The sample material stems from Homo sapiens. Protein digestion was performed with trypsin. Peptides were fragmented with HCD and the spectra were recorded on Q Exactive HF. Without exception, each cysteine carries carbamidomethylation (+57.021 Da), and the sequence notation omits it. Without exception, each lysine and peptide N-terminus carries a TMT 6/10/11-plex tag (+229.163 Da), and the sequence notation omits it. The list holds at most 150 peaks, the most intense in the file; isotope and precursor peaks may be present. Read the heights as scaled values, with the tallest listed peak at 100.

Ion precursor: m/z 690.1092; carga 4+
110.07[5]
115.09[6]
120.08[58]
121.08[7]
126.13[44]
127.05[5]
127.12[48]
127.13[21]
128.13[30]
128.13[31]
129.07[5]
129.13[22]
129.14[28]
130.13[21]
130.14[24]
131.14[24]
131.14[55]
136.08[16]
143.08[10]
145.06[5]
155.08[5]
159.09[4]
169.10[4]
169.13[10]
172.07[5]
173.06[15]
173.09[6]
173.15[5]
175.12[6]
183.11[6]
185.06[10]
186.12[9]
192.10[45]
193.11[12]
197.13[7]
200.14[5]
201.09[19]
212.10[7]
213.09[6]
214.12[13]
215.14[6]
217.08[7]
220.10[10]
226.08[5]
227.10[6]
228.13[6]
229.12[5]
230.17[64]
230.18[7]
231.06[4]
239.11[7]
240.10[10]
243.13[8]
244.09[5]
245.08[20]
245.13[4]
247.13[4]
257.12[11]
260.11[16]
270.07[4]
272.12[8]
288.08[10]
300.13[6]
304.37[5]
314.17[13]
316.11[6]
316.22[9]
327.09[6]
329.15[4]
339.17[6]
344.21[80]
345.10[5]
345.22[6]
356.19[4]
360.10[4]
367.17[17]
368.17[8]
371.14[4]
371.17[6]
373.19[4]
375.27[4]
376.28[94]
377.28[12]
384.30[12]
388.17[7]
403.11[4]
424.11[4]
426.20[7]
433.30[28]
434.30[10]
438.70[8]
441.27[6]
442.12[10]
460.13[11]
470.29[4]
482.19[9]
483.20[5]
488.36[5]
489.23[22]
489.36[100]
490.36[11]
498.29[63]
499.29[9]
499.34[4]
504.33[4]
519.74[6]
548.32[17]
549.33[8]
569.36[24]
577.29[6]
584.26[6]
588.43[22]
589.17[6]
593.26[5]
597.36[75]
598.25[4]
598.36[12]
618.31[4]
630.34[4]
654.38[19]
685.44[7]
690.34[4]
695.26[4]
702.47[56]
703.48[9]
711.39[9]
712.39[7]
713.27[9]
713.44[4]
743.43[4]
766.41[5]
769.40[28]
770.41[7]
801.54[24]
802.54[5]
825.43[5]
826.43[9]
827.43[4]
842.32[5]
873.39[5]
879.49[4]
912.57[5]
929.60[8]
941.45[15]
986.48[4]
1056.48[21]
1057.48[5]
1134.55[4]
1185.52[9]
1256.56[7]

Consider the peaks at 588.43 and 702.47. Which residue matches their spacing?
The two peaks differ by 114.04; this matches asparagine (N), residue mass 114.04.

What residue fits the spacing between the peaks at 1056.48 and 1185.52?
With a residue mass of 129.04, glutamate (E) matches the gap of 129.04.

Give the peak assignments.
376.28 → y1+
489.36 → y2+
588.43 → y3+
702.47 → y4+
801.54 → y5+
929.60 → y6+
344.21 → b1+
441.27 → b2+
498.29 → b3+
597.36 → b4+
654.38 → b5+
769.40 → b6+
826.43 → b7+
941.45 → b8+
1056.48 → b9+
1185.52 → b10+
1256.56 → b11+
685.44 → y4-NH3+
912.57 → y6-NH3+
316.22 → a1+
470.29 → a3+
569.36 → a4+
115.09 → internal-AA-CO
143.08 → internal-AA
145.06 → internal-GN(+0.98)-CO
155.08 → internal-PG
173.06 → internal-GN(+0.98)
173.09 → internal-EA-CO
186.12 → internal-VN-CO
200.14 → internal-QV-CO
201.09 → internal-EA
214.12 → internal-VN
215.14 → internal-EL-CO
217.08 → internal-DE-CO
228.13 → internal-QV
231.06 → internal-DD
243.13 → internal-EL
245.08 → internal-DE
245.13 → internal-LM
257.12 → internal-QQ
260.11 → internal-MQ
272.12 → internal-VGN(+0.98)
288.08 → internal-N(+0.98)GD
314.17 → internal-AEL
316.11 → internal-DEA
329.15 → internal-GVGN(+0.98)
345.10 → internal-GN(+0.98)GD
356.19 → internal-QQV
360.10 → internal-DDE
373.19 → internal-LMQ
388.17 → internal-MQQ
403.11 → internal-N(+0.98)GDD
426.20 → internal-PGVGN(+0.98)
230.17 → intact tag
126.13 → tag reporter
127.12 → tag reporter
127.13 → tag reporter
128.13 → tag reporter
128.13 → tag reporter
129.13 → tag reporter
129.14 → tag reporter
130.13 → tag reporter
130.14 → tag reporter
131.14 → tag reporter
131.14 → tag reporter
345.22 → b1+ isotope
377.28 → y1+ isotope
490.36 → y2+ isotope
499.29 → b3+ isotope
598.36 → b4+ isotope
703.48 → y4+ isotope
770.41 → b6+ isotope
802.54 → y5+ isotope
827.43 → b7+ isotope
1057.48 → b9+ isotope

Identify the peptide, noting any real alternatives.
NPGVGN(+0.98)GDDEAAELMQQVNVLK (secure, 99%)

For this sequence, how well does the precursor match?
The calculated m/z is 690.1087, so the error is +0.7 ppm.